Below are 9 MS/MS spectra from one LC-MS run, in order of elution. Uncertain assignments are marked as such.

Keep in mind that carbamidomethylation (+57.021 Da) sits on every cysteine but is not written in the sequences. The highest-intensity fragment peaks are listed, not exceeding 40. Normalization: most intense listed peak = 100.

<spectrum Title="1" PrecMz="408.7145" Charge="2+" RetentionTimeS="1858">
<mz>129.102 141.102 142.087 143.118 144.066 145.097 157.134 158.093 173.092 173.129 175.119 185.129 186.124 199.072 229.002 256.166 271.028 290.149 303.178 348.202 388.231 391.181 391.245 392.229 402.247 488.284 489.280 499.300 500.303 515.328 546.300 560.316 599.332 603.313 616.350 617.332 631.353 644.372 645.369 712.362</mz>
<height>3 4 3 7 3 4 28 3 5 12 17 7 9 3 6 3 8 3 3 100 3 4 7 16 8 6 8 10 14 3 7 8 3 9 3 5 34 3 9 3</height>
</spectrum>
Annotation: 158.093 = y1-17, 175.119 = y1, 186.124 = a2, 488.284 = y4, 603.313 = y5
Rank 1: NVDAIER
ID confidence: fair, 65%
Competing matches: anything else, speculative, 35%
Apparently also in the isolation window: AIAASGVAR (2+), giving 185.129 = b2, 256.166 = b3, 402.247 = y4, 489.280 = y5, 560.316 = y6, 631.353 = y7

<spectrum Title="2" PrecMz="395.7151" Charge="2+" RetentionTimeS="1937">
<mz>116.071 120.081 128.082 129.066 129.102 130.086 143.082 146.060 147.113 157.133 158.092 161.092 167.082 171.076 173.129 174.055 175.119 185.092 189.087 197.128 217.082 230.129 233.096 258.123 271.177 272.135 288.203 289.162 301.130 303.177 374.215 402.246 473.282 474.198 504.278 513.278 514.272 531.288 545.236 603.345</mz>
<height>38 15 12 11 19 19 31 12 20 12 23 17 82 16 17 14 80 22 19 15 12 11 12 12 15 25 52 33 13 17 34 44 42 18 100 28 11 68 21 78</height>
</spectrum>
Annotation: -
Rank 1: none found

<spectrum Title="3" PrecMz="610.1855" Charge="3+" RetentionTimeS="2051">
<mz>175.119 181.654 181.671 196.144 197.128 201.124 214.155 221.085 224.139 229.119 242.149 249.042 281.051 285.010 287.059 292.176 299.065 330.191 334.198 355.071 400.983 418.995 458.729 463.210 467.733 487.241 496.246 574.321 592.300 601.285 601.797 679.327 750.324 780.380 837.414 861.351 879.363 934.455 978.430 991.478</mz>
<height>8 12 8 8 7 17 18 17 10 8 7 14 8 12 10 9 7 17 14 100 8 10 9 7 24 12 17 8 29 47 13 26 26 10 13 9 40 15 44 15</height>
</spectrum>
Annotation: -
Rank 1: no confident match

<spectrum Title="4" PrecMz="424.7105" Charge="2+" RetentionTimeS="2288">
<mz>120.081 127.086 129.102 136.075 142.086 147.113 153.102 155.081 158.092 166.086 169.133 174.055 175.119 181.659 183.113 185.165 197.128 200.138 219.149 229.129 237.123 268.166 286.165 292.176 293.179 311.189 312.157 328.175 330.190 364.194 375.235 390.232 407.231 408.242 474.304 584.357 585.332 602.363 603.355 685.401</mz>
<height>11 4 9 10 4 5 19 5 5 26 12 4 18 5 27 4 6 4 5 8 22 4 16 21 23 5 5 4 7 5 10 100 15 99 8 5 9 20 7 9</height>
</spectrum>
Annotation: -
Rank 1: unassigned

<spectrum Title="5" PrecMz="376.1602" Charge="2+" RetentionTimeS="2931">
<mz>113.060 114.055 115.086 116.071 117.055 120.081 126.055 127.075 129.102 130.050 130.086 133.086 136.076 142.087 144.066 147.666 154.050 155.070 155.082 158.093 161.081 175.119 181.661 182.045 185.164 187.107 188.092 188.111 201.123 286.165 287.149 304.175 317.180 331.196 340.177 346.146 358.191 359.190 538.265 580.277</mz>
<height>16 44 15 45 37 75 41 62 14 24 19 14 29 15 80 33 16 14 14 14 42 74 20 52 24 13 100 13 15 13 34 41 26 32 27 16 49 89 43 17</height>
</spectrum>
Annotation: -
Rank 1: unknown

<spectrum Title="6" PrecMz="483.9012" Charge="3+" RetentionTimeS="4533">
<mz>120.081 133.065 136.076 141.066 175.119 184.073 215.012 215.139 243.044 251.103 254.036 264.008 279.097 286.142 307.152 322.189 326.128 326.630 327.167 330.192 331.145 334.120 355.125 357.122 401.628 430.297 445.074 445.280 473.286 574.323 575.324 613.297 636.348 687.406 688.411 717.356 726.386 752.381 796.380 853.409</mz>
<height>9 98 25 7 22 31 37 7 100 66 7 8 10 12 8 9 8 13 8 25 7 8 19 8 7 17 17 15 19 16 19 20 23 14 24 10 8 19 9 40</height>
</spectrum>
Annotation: -
Rank 1: unidentified

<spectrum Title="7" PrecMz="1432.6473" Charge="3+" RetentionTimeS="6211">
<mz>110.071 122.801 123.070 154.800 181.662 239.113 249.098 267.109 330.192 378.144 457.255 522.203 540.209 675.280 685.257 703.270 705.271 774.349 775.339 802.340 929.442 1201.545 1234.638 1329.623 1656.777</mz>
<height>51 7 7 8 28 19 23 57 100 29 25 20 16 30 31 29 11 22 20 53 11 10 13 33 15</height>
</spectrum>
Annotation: -
Rank 1: unidentified

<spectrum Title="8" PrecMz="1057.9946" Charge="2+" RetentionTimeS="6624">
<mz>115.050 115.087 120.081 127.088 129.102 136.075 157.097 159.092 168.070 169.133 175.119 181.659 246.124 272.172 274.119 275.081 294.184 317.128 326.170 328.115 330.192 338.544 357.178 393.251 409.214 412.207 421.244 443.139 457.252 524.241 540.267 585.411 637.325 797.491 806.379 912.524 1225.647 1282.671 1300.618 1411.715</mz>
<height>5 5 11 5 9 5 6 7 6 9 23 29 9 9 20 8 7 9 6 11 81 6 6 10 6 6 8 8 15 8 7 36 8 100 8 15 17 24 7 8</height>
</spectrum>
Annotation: 129.102 = internal GV-28, 157.097 = internal GV, 159.092 = W immonium, 175.119 = y1, 246.124 = a2, 274.119 = b2, 275.081 = internal NC, 317.128 = internal CGV, 326.170 = internal PDI, 328.115 = internal DDP, 585.411 = y5, 797.491 = y7, 912.524 = y8, 1225.647 = y11, 1282.671 = y12, 1411.715 = y13
Rank 1: SWNCGVEGPTDDPDILALR
ID confidence: good, 90%

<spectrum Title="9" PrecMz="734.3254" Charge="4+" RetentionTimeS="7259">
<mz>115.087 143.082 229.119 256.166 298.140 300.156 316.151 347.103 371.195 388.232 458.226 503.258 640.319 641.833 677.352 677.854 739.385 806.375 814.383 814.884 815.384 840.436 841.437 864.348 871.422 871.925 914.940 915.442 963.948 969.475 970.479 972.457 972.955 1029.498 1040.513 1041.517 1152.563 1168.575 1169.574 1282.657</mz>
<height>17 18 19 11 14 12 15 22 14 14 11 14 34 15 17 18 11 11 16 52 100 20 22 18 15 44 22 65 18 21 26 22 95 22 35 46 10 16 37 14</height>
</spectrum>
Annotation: -
Rank 1: not identified
Some peaks fit a peptide that may have been co-isolated: AALDSLCDALQAETVHDNVR (3+), giving 143.082 = b2, 256.166 = b3, 371.195 = b4, 388.232 = y3, 458.226 = b5, 503.258 = y4, 640.319 = y5, 739.385 = y6, 840.436 = y7, 969.475 = y8, 1040.513 = y9, 1168.575 = y10

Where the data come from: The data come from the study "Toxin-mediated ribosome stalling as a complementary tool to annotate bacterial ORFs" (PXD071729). Species: Mycobacterium tuberculosis H37Rv. The enzyme used for digestion was trypsin. Acquisition instrument: Orbitrap Eclipse.